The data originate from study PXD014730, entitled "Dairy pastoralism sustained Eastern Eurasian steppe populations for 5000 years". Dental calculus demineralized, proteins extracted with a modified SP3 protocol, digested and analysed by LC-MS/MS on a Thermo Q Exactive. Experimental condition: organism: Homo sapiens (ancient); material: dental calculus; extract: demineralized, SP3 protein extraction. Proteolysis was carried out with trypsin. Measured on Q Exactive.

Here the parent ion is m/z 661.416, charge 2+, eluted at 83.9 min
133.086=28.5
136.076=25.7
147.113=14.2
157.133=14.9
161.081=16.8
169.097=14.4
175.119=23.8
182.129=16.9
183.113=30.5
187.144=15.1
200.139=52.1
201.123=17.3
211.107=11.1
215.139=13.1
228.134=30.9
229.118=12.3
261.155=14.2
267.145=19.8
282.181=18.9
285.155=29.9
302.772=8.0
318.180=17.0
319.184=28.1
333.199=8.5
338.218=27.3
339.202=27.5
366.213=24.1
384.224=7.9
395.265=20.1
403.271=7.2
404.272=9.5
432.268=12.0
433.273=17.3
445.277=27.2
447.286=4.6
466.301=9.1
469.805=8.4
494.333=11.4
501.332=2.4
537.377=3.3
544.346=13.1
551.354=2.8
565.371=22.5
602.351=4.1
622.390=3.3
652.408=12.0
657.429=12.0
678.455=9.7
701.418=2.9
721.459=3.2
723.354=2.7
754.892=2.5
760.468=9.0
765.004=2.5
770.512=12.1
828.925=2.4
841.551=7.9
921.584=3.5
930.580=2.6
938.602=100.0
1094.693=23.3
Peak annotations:
147.113 y1
169.097 int PA
200.139 a2
211.107 b2-NH3
228.134 b2
261.155 y2
267.145 b3-H2O
282.181 int PAL
285.155 b3
366.213 b4-H2O
384.224 b4
395.265 int PALL
445.277 y4
469.805 y9^2
494.333 int PALLV
544.346 y5
565.371 int PALLVA
652.408 precursor-H2O^2
657.429 y6
760.468 b8-H2O
770.512 y7
841.551 y8
921.584 y9-NH3
930.580 b10-H2O
938.602 y9
1094.693 y11
Peptide call: QVGVPALLVALNK
Confidence in the match: confident, 99%
Runners-up: none
Modified residues: none; Formula: C61H108N16O16; Theoretical neutral mass: 1320.8129 Da; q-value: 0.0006; Observed mass: 1320.817 Da